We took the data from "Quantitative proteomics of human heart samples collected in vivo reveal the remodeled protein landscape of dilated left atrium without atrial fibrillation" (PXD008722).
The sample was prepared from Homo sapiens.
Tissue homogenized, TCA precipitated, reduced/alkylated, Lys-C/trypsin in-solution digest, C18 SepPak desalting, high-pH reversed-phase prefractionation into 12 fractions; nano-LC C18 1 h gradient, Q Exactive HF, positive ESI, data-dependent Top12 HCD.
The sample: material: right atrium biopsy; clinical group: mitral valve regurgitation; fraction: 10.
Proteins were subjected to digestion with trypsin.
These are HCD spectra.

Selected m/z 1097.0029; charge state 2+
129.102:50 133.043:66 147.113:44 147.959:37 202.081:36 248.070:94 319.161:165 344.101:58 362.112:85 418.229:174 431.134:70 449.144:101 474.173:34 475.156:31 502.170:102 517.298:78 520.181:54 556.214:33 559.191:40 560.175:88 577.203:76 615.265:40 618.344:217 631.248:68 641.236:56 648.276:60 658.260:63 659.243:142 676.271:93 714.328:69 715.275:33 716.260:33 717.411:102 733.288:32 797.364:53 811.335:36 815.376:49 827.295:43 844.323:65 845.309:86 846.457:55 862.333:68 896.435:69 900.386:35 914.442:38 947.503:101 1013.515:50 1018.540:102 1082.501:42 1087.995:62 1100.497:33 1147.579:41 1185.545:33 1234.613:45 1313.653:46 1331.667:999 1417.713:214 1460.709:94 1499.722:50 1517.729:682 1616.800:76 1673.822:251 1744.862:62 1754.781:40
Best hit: C[+57.0215]SNSAGVGEPSEATEVTVVGDK (near certain)
Mods: carbamidomethylation on C1
Explained intensity: 83%
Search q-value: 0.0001
Residues the ladder does not order: C1-S2, G20-D21
Annotated peaks:
y1: 147.113
y3: 319.161
y4: 418.229
y5: 517.298
y6: 618.344
y7: 717.411
y8: 846.457
y9: 947.503
y10: 1018.540
y11: 1147.579
y12: 1234.613
y13: 1331.667
y14: 1460.709
y15: 1517.729
y16: 1616.800
y17: 1673.822
y18: 1744.862
b2: 248.070
b3: 362.112
b4: 449.144
b5: 520.181
b6: 577.203
b7: 676.271
b8: 733.288
b9: 862.333
y1-H2O: 129.102
y13-H2O: 1313.653
y15-H2O: 1499.722
b3-H2O: 344.101
b4-H2O: 431.134
b5-H2O: 502.170
b6-H2O: 559.191
b6-NH3: 560.175
b7-H2O: 658.260
b7-NH3: 659.243
b8-H2O: 715.275
b8-NH3: 716.260
b9-H2O: 844.323
b9-NH3: 845.309
a1: 133.043
a7: 648.276
precursor-H2O++: 1087.995
internal-SN: 202.081
internal-PSEATE: 615.265